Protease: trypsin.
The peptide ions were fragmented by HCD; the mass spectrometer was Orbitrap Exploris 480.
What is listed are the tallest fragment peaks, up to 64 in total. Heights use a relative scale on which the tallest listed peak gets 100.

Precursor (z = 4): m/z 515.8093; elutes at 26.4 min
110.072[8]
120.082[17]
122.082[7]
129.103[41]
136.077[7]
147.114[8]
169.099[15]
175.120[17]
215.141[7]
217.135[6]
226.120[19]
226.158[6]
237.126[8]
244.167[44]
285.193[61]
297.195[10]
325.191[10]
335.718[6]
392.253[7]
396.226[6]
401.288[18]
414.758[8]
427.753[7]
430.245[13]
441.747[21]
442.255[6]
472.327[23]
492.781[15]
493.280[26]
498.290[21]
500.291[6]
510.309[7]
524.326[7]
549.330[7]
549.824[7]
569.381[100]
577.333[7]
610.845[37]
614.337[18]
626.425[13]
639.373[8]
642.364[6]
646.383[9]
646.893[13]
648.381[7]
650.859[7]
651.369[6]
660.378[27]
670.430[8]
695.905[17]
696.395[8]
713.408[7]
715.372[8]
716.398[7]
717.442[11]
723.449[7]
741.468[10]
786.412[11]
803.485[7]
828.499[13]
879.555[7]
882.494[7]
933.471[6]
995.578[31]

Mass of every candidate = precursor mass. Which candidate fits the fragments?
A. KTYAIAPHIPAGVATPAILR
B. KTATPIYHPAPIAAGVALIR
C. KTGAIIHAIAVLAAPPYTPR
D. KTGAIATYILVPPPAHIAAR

Answer: A

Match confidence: firm
Peak labels: 110.07 -> immonium H | 136.08 -> immonium Y | 169.10 -> int(AP) | 175.12 -> y1 | 226.12 -> int(PAG) | 285.19 -> y5++ | 325.19 -> int(PAGV) | 335.72 -> y6++ | 396.23 -> int(PAGVA) | 401.29 -> y3 | 441.75 -> b8++ | 472.33 -> y4 | 498.29 -> b9++ | 524.33 -> y11-H2O++ | 569.38 -> y5 | 577.33 -> b5 | 610.85 -> b12++ | 648.38 -> b6 | 651.37 -> b13-H2O++ | 660.38 -> b13++ | 670.43 -> y6 | 695.91 -> b14++ | 723.45 -> y7-H2O | 741.47 -> y7 | 879.56 -> y9-H2O | 882.49 -> b8 | 995.58 -> b9